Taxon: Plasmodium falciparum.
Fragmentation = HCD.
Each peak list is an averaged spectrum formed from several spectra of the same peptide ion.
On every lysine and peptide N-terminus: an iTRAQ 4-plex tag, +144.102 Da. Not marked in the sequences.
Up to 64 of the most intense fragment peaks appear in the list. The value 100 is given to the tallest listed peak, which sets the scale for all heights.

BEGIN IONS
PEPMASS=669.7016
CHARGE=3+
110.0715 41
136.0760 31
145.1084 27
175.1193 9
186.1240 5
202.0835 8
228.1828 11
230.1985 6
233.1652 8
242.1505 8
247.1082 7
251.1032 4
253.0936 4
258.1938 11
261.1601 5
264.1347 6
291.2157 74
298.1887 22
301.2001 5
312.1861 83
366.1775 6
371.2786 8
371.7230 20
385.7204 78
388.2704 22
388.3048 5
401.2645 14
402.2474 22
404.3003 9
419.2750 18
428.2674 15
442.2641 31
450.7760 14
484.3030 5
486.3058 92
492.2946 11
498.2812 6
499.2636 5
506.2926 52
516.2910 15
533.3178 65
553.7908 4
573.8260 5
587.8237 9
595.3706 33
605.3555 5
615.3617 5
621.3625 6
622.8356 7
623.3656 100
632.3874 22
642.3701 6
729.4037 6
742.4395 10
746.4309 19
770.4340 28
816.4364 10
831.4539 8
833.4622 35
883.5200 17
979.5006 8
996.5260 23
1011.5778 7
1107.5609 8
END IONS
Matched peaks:
- y1, 291.2157
- y2, 419.2750
- y3, 533.3178
- y4, 632.3874
- y5, 746.4309
- y6, 833.4622
- y7, 996.5260
- b1, 258.1938
- b2, 371.2786
- b3, 486.3058
- b4, 623.3656
- b4 2+, 312.1861
- b5, 770.4340
- b5 2+, 385.7204
- b6, 883.5200
- b6 2+, 442.2641
- b7, 1011.5778
- b7 2+, 506.2926
- b8 2+, 587.8237
- y2-H2O, 401.2645
- y2-NH3, 402.2474
- y3-NH3, 516.2910
- y4-NH3, 615.3617
- y5-NH3, 729.4037
- y6-NH3, 816.4364
- y7-NH3, 979.5006
- y8-NH3, 1107.5609
- y8-H2O 2+, 553.7908
- b4-H2O, 605.3555
- a1, 230.1985
- a4, 595.3706
- a5, 742.4395
- int. SN, 202.0835
- int. FL-CO, 233.1652
- int. LQ, 242.1505
- int. YS, 251.1032
- int. DH, 253.0936
- int. FL, 261.1601
- int. IDH, 366.1775
- imm. H, 110.0715
- imm. Y, 136.0760
- whole tag, 145.1084
Rank 1: IIDHFLQYSNVNQK
Confidence in the match: high
Elemental formula: C86[13C]6H143N23[15N]2O25
Intensity explained: 83%
Backbone bonds with an ion: 13 of 13